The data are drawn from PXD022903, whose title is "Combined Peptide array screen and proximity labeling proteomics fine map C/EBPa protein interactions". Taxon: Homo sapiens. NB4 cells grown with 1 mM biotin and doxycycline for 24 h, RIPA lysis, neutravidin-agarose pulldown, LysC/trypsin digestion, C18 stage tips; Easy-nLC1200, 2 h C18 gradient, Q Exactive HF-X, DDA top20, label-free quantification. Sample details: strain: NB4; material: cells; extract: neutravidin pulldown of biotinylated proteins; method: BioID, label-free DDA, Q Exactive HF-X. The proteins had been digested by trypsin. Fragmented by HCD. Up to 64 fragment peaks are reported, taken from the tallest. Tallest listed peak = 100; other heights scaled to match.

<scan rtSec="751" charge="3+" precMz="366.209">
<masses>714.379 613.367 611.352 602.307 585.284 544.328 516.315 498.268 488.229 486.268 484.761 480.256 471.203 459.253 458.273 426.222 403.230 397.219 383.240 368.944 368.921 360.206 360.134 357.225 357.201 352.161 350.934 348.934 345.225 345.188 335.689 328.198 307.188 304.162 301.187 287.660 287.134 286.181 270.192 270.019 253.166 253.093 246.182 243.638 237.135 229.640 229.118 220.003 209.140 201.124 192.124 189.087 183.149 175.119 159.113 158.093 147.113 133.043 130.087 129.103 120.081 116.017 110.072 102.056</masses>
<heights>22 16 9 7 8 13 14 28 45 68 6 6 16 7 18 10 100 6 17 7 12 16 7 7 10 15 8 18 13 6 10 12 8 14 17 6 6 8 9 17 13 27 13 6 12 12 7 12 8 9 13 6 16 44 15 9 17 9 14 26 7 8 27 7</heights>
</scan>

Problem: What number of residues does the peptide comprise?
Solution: Number of residues: 9.

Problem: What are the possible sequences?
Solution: LRSEIDHVK
Match confidence: 99%

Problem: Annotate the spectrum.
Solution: 102.06 immonium E, 110.07 immonium H, 129.10 y1-H2O, 130.09 y1-NH3, 147.11 y1, 192.12 y3^2, 243.64 b4^2, 246.18 y2, 253.17 b2-NH3, 270.19 b2, 352.16 int DHV, 357.23 b3, 360.21 precursor-H2O^3, 383.24 y3, 426.22 b7^2, 458.27 a4, 480.26 y4-H2O, 486.27 b4, 498.27 y4, 611.35 y5, 714.38 b6

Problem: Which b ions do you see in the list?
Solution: b2, b3, b4, b6 and b7.

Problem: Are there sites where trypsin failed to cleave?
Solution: 1 altogether: after R2.